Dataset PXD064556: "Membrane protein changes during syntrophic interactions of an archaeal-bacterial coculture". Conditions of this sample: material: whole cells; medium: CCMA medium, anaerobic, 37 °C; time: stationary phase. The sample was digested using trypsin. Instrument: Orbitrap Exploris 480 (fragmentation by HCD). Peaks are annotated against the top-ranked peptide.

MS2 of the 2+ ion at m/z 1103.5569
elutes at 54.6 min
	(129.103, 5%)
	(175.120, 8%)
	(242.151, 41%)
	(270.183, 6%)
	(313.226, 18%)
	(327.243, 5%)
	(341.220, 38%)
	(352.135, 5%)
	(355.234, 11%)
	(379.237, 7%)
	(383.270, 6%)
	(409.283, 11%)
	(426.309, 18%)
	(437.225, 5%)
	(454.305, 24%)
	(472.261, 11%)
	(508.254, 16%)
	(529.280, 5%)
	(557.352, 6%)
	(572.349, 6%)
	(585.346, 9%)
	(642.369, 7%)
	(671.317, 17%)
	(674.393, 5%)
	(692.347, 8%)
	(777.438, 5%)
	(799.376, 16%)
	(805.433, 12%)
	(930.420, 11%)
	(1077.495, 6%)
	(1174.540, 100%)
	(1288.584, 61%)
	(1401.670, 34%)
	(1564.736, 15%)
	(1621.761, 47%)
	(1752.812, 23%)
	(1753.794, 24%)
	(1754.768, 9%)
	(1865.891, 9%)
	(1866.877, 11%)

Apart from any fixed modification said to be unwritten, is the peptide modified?
No, none.

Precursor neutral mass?
M = (m/z − 1.00728) × 2 = 2205.099 Da.

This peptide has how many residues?
19 residues.

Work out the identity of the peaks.
175.12 (y1), 508.25 (y4), 671.32 (y5), 799.38 (y6), 930.42 (y7), 1077.50 (y8), 1174.54 (y9), 1288.58 (y10), 1401.67 (y11), 1564.74 (y12), 1621.76 (y13), 1752.81 (y14), 1865.89 (y15), 242.15 (b3), 341.22 (b4), 454.31 (b5), 585.35 (b6), 642.37 (b7), 805.43 (b8), 313.23 (a4), 426.31 (a5), 557.35 (a6), 777.44 (a8), 270.18 (internal-GLV), 352.14 (internal-MGY), 383.27 (internal-GLVL), 472.26 (internal-LNPF)

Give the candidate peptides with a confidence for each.
AGLVLMGYLNPFMQYGFER
ID confidence: confident
Not ruled out: -